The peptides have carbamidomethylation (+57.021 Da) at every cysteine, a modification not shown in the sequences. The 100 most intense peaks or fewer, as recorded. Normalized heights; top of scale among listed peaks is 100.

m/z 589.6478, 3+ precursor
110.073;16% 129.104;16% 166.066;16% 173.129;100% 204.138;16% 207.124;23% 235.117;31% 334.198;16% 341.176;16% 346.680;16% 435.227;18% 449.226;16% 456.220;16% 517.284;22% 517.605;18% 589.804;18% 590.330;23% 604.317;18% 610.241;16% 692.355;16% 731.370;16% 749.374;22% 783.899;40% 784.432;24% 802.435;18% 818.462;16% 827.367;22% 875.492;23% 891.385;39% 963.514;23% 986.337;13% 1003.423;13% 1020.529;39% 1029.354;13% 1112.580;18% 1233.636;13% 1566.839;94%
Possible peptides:
  SLPHVNVGTIGHVDHGK (prob. 99%)
Modifications: none; Molecular formula: C77H123N25O23; Cleavages seen: 9 of 16; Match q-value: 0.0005
Peak labels: a2 at 173.129, y15 at 1566.839, y15(2+) at 783.899, y10 at 1020.529, y9 at 963.514, y7 at 749.374, b4 at 435.227, y4 at 456.220, imm(H) at 110.073, y1-H2O at 129.104, y2 at 204.138, y6(2+) at 346.680, y6 at 692.355, y7-H2O at 731.370, y12 at 1233.636

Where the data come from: The peptides result from digestion with trypsin. Data acquired on Orbitrap Fusion.